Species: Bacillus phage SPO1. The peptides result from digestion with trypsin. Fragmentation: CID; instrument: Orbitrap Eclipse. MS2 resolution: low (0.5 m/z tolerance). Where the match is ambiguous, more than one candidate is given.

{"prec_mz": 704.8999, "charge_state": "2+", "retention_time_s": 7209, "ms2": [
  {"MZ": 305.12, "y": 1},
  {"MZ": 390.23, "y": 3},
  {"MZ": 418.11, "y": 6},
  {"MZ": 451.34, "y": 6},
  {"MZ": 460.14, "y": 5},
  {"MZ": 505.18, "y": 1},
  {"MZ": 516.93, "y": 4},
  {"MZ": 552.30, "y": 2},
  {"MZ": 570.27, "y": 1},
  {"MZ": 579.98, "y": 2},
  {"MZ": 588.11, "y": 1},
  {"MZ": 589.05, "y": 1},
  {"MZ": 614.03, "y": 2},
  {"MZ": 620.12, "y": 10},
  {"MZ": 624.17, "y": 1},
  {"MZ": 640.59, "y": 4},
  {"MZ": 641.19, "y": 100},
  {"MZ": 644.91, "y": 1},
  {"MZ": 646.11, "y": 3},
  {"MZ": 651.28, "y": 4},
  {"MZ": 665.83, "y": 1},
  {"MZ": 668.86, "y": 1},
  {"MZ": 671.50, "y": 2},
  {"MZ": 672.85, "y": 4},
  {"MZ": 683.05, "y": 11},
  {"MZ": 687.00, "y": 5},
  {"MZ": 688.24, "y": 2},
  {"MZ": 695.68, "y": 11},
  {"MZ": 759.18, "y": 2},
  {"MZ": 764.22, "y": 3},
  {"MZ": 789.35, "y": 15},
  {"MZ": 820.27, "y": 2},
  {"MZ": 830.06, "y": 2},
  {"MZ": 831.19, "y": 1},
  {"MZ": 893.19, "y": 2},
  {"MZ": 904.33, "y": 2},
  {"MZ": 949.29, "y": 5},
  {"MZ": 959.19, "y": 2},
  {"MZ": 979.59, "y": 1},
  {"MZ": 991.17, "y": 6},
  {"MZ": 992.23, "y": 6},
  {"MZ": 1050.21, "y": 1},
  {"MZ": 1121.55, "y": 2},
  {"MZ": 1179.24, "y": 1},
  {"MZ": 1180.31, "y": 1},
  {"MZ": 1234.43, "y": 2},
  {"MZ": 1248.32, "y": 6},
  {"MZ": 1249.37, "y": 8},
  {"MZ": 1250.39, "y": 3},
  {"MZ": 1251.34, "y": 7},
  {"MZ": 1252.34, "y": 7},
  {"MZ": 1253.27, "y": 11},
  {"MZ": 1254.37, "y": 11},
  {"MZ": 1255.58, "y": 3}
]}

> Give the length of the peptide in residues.
Peptide length = 10 residues.

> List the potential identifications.
[+304.2071]-LSDSLETALR
Est. probability: 99%

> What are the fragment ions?
390.23 [a1] | 418.11 [b1] | 460.14 [y4] | 620.12 [b3] | 695.68 [precursor-H2O++] | 789.35 [y7] | 949.29 [b6] | 991.17 [y9] | 1234.43 [b9]

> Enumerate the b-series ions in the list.
b1, b3, b6 and b9.

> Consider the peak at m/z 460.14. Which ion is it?
The peak at m/z 460.14 is the ion y4, which here means the last 4 residues (TALR), charge 1+.